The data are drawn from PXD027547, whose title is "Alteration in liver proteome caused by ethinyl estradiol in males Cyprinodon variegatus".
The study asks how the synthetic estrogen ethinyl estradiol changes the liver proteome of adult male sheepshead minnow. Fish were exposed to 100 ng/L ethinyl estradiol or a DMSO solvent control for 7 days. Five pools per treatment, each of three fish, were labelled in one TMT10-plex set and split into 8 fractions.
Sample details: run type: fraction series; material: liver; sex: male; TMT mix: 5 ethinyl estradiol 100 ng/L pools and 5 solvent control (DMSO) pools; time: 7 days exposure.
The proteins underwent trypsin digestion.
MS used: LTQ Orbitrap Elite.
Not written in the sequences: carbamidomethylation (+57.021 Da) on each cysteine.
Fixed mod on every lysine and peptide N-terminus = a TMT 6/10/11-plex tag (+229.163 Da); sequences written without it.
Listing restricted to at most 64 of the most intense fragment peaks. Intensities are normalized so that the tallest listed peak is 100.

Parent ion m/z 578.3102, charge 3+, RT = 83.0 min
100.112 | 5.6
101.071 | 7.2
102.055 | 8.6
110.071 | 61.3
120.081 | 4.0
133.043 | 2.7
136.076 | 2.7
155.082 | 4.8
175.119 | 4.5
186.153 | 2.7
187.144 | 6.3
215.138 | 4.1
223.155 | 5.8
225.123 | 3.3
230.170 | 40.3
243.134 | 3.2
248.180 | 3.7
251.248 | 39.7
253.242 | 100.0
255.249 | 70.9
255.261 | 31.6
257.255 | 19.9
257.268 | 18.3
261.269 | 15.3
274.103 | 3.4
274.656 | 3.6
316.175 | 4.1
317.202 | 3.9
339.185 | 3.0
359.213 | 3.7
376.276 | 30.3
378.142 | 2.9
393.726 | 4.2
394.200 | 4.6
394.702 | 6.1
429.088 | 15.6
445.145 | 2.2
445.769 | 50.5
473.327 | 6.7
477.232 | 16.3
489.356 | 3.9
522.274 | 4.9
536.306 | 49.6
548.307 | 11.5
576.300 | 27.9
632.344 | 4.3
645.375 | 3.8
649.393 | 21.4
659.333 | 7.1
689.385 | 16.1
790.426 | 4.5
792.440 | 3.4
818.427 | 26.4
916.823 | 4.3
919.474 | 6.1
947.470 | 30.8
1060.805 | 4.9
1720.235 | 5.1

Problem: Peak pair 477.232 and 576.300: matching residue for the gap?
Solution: It works out to 99.068, which fits valine (V) (residue mass 99.068).

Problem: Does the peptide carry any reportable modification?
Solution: No, there is none to report.

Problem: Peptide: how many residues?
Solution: A total of 10 residues.

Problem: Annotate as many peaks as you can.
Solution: y1 = 376.276, y2 = 536.306, y3 = 649.393, y4++ = 393.726, b1 = 317.202, b2 = 477.232, b3 = 576.300, b4 = 689.385, b5 = 818.427, b6 = 947.470, a3 = 548.307, a6 = 919.474, E immonium = 102.055, H immonium = 110.071, C(cam) immonium = 133.043, tag ion = 230.170

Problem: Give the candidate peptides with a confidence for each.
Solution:
1. SCVLEEHICK (confidence 99%)

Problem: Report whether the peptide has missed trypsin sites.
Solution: It has none.

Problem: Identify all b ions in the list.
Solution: b1, b2, b3, b4, b5 and b6.

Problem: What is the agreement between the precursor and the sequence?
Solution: theoretical_mz=578.3091; error=+2.0 ppm.